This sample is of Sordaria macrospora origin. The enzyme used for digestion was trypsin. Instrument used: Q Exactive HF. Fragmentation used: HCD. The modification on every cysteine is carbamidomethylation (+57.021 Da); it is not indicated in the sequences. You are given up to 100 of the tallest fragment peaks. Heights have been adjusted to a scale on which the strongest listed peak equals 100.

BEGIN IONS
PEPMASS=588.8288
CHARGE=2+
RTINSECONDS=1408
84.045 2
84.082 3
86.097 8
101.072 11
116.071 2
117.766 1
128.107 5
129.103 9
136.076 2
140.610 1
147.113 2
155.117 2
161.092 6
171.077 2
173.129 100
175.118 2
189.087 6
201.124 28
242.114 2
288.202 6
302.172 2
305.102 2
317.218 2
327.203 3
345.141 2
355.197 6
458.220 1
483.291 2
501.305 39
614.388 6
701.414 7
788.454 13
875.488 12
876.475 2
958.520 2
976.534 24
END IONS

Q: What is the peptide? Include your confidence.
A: TVTSSSLPSGLK
Posterior probability: 0.99
Alternative assignments: none in contention

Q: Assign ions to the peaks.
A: K-NH3 immonium (84.082), L/I immonium (86.097), y1-H2O (129.103), y1 (147.113), internal-TS-CO (161.092), internal-TS-H2O (171.077), a2 (173.129), internal-TS (189.087), b2 (201.124), internal-PSG (242.114), b3 (302.172), y3 (317.218), internal-LPSG (355.197), b5-H2O (458.220), y5-H2O (483.291), y5 (501.305), y6 (614.388), y7 (701.414), y8 (788.454), y9 (875.488), y10-H2O (958.520), y10 (976.534)